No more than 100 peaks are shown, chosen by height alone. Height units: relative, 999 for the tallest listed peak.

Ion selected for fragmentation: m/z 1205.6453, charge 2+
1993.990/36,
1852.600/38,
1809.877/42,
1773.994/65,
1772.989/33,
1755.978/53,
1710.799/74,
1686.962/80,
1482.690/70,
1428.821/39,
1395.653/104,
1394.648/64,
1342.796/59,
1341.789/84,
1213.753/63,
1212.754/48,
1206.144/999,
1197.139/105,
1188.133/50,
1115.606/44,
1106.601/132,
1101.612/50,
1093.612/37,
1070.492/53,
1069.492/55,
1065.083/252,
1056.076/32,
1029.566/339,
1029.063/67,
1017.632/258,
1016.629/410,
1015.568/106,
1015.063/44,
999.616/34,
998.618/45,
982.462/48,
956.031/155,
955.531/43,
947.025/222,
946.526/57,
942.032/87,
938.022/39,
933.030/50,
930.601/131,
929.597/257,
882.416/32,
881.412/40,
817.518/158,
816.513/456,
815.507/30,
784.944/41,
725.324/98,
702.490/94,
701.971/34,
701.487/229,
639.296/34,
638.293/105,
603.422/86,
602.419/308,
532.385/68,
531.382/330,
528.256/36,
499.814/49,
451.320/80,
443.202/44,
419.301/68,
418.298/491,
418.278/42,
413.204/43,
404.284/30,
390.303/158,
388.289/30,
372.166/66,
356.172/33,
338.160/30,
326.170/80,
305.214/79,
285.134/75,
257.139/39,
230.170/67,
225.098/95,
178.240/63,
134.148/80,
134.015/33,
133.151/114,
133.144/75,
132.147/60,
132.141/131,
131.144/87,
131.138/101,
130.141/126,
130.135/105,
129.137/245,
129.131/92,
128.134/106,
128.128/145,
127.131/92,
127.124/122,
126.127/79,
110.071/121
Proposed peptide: [TMTpro]-LIAVDISPVESTGVSHFATY
Est. probability: 0.99
Modified residues: a TMTpro tag on the N-terminus
Precursor mass error: +0.3 ppm
Matched intensity: 67%
From protein: sn-1-specific diacylglycerol lipase ABHD11 (ABHD11, Q8NFV4)
Protein positions: 152-171
Species: Homo sapiens
Cleavage: one end was not made by the enzyme
Ion assignments: immonium H at 110.07, tag reporter at 126.13, tag reporter at 127.12, tag reporter at 127.13, tag reporter at 128.13, tag reporter at 128.13, tag reporter at 129.13, tag reporter at 129.14, tag reporter at 130.14, tag reporter at 130.14, tag reporter at 131.14, tag reporter at 131.14, tag reporter at 132.14, tag reporter at 132.15, tag reporter at 133.14, tag reporter at 133.15, tag reporter at 134.15, internal SH at 225.10, internal HF-CO at 257.14, internal HF at 285.13, cleaved tag at 305.21, internal PVE at 326.17, internal HFA at 356.17, internal SHF at 372.17, a1 at 390.30, internal DISP at 413.20, b1 at 418.30, b1 isotope at 419.30, internal SHFA at 443.20, b2 at 531.38, b2 isotope at 532.39, b3 at 602.42, b3 isotope at 603.42, y5 at 638.29, y5 isotope at 639.30, b4 at 701.49, b4 isotope at 702.49, y6 at 725.32, b5 at 816.51, b5 isotope at 817.52, y8 at 881.41, y8 isotope at 882.42, b6 at 929.60, b6 isotope at 930.60, b16-H2O 2+ at 946.53, b16 2+ at 955.53, y9 at 982.46, b7-H2O at 998.62, b7-H2O isotope at 999.62, b7 at 1016.63, b7 isotope at 1017.63, b17 2+ at 1029.06, y10 at 1069.49, y10 isotope at 1070.49, prec-NH3 2+ at 1197.14, b9 at 1212.75, b9 isotope at 1213.75, b10 at 1341.79, b10 isotope at 1342.80, y13 at 1394.65, y13 isotope at 1395.65, b11 at 1428.82, b15 at 1772.99, b15 isotope at 1773.99

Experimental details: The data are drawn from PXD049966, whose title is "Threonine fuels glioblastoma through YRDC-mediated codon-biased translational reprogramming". Sample source (organism): Homo sapiens. The sample: strain: GSC456; material: glioblastoma stem cells; health: glioblastoma; fraction: 04. Protease for the digest: trypsin. Recorded with HCD fragmentation (instrument: Orbitrap Fusion Lumos).